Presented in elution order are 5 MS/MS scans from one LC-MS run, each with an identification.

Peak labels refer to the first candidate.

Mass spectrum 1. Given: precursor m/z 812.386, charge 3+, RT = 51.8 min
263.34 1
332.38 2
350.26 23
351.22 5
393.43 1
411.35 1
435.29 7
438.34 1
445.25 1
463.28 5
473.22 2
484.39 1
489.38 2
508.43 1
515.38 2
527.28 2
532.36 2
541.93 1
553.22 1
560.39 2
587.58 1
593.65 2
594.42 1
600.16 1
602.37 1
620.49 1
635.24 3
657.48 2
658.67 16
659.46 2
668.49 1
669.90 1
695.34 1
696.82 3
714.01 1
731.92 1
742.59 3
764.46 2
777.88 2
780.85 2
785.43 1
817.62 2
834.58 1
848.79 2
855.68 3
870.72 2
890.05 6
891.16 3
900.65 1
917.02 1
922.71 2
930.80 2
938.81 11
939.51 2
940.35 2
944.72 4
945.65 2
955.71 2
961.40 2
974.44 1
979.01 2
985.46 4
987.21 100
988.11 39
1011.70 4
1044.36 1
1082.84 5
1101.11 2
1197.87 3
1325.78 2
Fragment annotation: y8+ 944.72; y15++ 890.05; y16++ 938.81; y17++ 987.21; y17+++ 658.67; y19++ 1101.11; b3+ 350.26; b4+ 463.28; a4+ 435.29; b3+ isotope 351.22; y8+ isotope 945.65
Best hit: SFDIPPPPMDEKHPYYSSISK
P(correct): 0.90
Calculated monoisotopic mass: 2434.1515 Da | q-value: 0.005 | Measured neutral mass: 2434.136 Da

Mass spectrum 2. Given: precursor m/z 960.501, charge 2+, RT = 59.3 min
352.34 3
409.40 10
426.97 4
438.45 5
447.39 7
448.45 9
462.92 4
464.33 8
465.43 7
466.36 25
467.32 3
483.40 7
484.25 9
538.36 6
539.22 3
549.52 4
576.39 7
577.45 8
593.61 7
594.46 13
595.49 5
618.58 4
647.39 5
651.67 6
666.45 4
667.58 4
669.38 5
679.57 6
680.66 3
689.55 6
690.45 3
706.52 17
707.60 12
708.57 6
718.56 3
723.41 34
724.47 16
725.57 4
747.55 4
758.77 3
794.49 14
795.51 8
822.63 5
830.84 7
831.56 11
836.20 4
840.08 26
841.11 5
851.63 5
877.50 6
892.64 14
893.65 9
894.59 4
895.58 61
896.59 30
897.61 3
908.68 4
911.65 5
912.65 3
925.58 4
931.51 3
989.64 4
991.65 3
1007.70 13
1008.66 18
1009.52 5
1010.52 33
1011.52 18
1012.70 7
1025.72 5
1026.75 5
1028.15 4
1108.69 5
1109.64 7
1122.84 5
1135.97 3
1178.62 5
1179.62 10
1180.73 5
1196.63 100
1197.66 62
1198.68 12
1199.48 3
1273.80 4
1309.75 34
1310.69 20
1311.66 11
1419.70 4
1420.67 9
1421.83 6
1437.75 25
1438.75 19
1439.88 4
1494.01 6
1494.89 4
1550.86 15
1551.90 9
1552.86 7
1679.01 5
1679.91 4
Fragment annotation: y3+ 409.40; y4+ 538.36; y5+ 666.45; y6+ 723.41; y7+ 794.49; y8+ 895.58; y8++ 448.45; y9+ 1010.52; y10+ 1196.63; y11+ 1309.75; y12+ 1437.75; y13+ 1550.86; y14+ 1679.01; y14++ 840.08; b4+ 483.40; b8+ 1025.72; y8-H2O+ 877.50; y10-H2O+ 1178.62; y10-NH3+ 1179.62; y12-H2O+ 1419.70; y12-NH3+ 1420.67; b3-H2O+ 352.34; b4-NH3+ 466.36; b5-NH3+ 594.46; b6-H2O+ 706.52; b7-H2O+ 892.64; b8-H2O+ 1007.70; b8-NH3+ 1008.66; b9-H2O+ 1108.69; b9-NH3+ 1109.64; b4-NH3+ isotope 467.32; b5-NH3+ isotope 595.49; y7+ isotope 795.51; b8-NH3+ isotope 1009.52; y9+ isotope 1011.52; y11+ isotope 1310.69; y12-NH3+ isotope 1421.83; y12+ isotope 1438.75; y13+ isotope 1551.90; y14+ isotope 1679.91
Best hit: QIKLQIWDTAGQESFR
P(correct): 0.99
Calculated monoisotopic mass: 1918.9901 Da | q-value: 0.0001 | Measured neutral mass: 1918.987 Da

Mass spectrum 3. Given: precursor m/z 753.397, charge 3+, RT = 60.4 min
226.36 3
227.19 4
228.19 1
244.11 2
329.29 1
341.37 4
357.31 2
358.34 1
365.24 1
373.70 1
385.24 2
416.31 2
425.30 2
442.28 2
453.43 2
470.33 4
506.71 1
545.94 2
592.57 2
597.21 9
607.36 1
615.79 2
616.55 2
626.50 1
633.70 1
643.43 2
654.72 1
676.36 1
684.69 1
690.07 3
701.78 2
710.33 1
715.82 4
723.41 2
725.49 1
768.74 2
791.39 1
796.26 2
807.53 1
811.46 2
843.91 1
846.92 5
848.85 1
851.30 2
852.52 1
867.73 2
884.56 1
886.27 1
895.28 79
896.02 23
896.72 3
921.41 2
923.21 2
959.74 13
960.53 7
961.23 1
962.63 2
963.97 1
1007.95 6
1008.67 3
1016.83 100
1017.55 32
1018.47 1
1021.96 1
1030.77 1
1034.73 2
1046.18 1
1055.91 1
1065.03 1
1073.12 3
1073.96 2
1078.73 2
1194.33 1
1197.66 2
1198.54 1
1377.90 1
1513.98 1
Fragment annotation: y16++ 796.26; y17++ 846.92; y18++ 895.28; y19++ 959.74; y20++ 1016.83; y21++ 1073.12; b2+ 227.19; b3+ 341.37; b4+ 470.33; b13++ 643.43; a4+ 442.28; y11++ or y18+++ 597.21
Best hit: IINEPTAAAIAYGLDKAGQGER
P(correct): 0.99
Calculated monoisotopic mass: 2257.1703 Da | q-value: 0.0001 | Measured neutral mass: 2257.169 Da

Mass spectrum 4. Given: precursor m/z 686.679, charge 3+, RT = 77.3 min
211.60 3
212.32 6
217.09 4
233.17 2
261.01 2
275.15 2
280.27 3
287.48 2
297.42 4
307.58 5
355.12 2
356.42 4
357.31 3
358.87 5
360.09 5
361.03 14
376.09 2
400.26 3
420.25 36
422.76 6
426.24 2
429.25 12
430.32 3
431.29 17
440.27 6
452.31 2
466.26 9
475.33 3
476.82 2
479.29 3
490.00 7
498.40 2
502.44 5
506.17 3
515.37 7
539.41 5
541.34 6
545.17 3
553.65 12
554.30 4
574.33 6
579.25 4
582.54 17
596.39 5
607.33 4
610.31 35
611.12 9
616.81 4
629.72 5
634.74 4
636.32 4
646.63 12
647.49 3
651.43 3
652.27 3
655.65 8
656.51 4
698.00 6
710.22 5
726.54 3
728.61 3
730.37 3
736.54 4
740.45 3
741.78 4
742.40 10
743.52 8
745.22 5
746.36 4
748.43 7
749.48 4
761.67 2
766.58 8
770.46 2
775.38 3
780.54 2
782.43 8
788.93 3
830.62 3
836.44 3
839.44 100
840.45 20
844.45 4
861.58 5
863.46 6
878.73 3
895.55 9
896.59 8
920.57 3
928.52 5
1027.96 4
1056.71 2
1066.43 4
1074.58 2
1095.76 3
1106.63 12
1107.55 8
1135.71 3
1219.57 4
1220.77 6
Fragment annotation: y4+ 466.26; y5+ 579.25; y6+ 742.40; y7+ 839.44; y7++ 420.25; y8++ 476.82; y10++ 582.54; b6+ 748.43; b7+ 895.55; b9+ 1106.63; b9++ 553.65; b10++ 610.31; b12++ 740.45; b2-NH3+ 275.15; b6+ isotope 749.48; y7+ isotope 840.45; b9+ isotope 1107.55
Best hit: YKLDLDFPNLPYLM(+15.99)DGK
P(correct): 0.99
Calculated monoisotopic mass: 2057.0180 Da | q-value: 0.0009 | Measured neutral mass: 2057.015 Da

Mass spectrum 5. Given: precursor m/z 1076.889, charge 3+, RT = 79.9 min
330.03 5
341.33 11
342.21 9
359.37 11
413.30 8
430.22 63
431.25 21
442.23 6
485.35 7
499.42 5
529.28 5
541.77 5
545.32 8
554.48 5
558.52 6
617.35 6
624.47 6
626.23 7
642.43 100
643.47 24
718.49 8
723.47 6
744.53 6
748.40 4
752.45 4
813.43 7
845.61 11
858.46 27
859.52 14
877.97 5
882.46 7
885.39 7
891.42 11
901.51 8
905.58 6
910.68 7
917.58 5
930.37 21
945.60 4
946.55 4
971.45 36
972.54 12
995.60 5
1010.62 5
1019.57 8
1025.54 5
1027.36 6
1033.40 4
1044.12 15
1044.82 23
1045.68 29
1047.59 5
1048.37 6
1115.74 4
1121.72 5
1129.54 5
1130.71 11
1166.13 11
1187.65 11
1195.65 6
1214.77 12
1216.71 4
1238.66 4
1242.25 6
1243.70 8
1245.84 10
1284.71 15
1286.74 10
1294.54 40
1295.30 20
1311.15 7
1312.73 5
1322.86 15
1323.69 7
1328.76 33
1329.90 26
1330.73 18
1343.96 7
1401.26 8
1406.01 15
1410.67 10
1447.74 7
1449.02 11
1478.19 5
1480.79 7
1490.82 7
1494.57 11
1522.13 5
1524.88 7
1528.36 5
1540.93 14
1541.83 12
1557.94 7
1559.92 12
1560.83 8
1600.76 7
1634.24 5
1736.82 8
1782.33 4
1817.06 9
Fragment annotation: y3+ 359.37; y4+ 430.22; y5+ 545.32; y8+ 858.46; y9+ 971.45; y12+ 1284.71; y13+ 1447.74; y22++ 1243.70; b3+ 341.33; b4+ 442.23; b5+ 529.28; b9+ 1044.82; b11+ 1214.77; b12+ 1328.76; b14+ 1540.93; b16++ 891.42; y4-NH3+ 413.30; y6+ or b6+ 642.43; y23++ or b23++ 1294.54; y4+ isotope 431.25; y8+ isotope 859.52; y9+ isotope 972.54; b12+ isotope 1329.90; b14+ isotope 1541.83
Best hit: SRPTSITWDGLNPDKLYTLVLTDPDAPSR
P(correct): 0.99
Calculated monoisotopic mass: 3227.6463 Da | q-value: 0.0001 | Measured neutral mass: 3227.645 Da

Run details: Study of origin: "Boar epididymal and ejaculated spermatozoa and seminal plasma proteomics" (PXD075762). Organism of origin: Sus scrofa domesticus. The study characterises the proteomes of boar epididymal spermatozoa, ejaculated spermatozoa and seminal plasma to identify seminal plasma proteins bound to ejaculated sperm. Pooled samples from several boars were separated by SDS-PAGE into 20 gel bands each, and each band was analysed by nanoLC-MS/MS, in technical triplicate for the sperm samples. SDS protein extraction, SDS-PAGE (4-20%) cut into 20 bands, in-gel digestion, C18 zip-tip cleanup; nanoLC (PepMap C18 50 cm, 90 min gradient) on LTQ Orbitrap Velos, positive DDA top-20 CID. Sample conditions: strain: Pietrain; material: epididymal spermatozoa; health: mature fertile; fraction: gel band 14; extract: SDS extraction, SDS-PAGE in-gel tryptic digest. The peptides result from digestion with trypsin. Spectra from LTQ Orbitrap Velos, fragmentation method CID. Fragment masses are of low resolution, good to about 0.5 m/z.